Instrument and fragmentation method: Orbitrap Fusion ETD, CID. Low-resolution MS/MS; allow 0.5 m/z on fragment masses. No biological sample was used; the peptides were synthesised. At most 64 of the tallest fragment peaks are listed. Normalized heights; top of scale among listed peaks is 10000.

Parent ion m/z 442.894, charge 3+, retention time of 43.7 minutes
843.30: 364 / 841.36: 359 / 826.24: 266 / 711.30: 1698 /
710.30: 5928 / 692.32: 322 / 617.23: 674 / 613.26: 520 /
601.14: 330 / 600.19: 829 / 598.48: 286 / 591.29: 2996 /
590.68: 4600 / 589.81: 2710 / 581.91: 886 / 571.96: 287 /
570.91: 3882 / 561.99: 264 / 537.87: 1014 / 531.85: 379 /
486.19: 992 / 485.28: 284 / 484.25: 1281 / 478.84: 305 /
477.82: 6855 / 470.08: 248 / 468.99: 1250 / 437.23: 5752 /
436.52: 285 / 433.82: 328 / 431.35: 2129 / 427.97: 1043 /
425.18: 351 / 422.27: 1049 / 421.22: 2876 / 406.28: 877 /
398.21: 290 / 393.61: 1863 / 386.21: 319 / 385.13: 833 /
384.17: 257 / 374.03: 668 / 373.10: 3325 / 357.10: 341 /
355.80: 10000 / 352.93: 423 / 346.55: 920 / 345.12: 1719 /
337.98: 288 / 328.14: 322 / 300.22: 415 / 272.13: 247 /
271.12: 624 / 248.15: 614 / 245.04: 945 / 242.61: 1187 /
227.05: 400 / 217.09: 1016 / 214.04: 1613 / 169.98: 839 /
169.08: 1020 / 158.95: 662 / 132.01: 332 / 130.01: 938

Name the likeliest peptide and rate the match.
{"WWLMPEVHTK": "99%"}

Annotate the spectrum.
ion	m/z
y1-NH3	130.01
y4^2	242.61
y2	248.15
a2	345.12
y6^2	355.80
b2	373.10
b2+i	374.03
y3	385.13
y7^2	421.22
parent-H2O^3	437.23
y8^2	477.82
y4	484.25
y4+i	485.28
b3	486.19
y9^2	570.91
b9-H2O^2	581.91
b9^2	590.68
y5	613.26
b4	617.23
y6	710.30
y6+i	711.30
y7	841.36
b6	843.30

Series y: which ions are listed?
y2, y3, y4, y5, y6, y7, y8 and y9.

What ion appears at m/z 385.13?
The signal at m/z 385.13 is annotated y3: the last 3 residues (HTK), charge 1+.

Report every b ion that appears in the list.
b2, b3, b4, b6 and b9.

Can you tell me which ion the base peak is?
m/z 355.80 corresponds to y6^2, i.e. the last 6 residues (PEVHTK), charge 2+.